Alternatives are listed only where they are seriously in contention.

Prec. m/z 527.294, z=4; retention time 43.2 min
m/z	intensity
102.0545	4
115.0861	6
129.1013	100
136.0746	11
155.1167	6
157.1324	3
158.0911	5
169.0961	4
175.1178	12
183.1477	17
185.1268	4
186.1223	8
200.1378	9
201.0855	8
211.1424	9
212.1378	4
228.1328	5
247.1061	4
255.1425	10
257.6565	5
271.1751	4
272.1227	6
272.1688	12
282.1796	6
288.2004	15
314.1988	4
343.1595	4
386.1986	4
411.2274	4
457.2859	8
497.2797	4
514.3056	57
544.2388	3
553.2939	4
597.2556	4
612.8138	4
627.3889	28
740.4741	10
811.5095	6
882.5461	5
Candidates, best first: {"AADPGMNELLIVAALQAAPKL": 0.60, "anything else": 0.40}
Measured neutral mass: 2105.147 Da
Labelled peaks: 627.3889 is y6+ | 740.4741 is y7+ | 811.5095 is y8+ | 115.0861 is a2+ | 882.5461 is y9+ | 102.0545 is imm(E) | 314.1988 is y6++

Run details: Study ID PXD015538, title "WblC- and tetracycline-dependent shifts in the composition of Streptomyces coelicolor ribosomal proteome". Taxonomy: Streptomyces coelicolor A3(2). Conditions of this sample: strain: A3(2); material: 70S ribosome fraction; genotype: wblC deletion mutant; treatment: tetracycline; dose: 0.25 µg/ml; time: 2 h. The protein sample was treated with trypsin for digestion. MS/MS on Q Exactive, fragmentation by HCD.